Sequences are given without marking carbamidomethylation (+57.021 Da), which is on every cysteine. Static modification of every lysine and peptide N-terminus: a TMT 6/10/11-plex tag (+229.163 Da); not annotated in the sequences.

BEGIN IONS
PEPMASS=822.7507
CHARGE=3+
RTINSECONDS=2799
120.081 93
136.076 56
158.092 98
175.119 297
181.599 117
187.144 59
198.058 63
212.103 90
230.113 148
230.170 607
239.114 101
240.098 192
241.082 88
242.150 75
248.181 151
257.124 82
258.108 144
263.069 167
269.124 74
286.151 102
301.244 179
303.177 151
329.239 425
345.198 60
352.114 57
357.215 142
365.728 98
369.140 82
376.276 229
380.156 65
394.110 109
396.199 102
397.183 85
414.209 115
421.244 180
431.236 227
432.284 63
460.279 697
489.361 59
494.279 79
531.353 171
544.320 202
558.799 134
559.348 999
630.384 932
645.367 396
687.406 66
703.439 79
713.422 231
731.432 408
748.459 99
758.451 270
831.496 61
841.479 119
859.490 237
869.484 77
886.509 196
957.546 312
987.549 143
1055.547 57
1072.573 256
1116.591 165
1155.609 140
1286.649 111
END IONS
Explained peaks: 175.119 -> y1, 303.177 -> y2, 431.236 -> y3, 544.320 -> y4, 645.367 -> y5, 758.451 -> y6, 886.509 -> y7, 957.546 -> y8, 1072.573 -> y9, 329.239 -> b1, 460.279 -> b2, 559.348 -> b3, 630.384 -> b4, 731.432 -> b5, 859.490 -> b6, 987.549 -> b7, 1116.591 -> b8, 158.092 -> y1-NH3, 286.151 -> y2-NH3, 414.209 -> y3-NH3, 869.484 -> y7-NH3, 1055.547 -> y9-NH3, 1155.609 -> y10-CH4SO, 1286.649 -> y11-CH4SO, 713.422 -> b5-H2O, 841.479 -> b6-H2O, 301.244 -> a1, 432.284 -> a2, 531.353 -> a3, 703.439 -> a5, 831.496 -> a6, 212.103 -> internal-TQ-H2O, 230.113 -> internal-TQ, 240.098 -> internal-QE-H2O, 242.150 -> internal-QL, 257.124 -> internal-QQ, 258.108 -> internal-QE, 263.069 -> internal-M(+15.99)D, 394.110 -> internal-MM(+15.99)D, 230.170 -> whole tag
Matches:
1) VMVATQQEMM(+15.99)DAQLTLQQR: weak, 55%
2) VMVATQQEM(+15.99)MDAQLTLQQR: weak, 45%
The site of the modification is ambiguous.
Precursor neutral mass: 2465.230 Da

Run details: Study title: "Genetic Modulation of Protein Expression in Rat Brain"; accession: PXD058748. In terms of species, the sample is from Rattus norvegicus. Sample conditions: material: whole brain. The protease here was trypsin. Data were collected with HCD fragmentation on Orbitrap Fusion.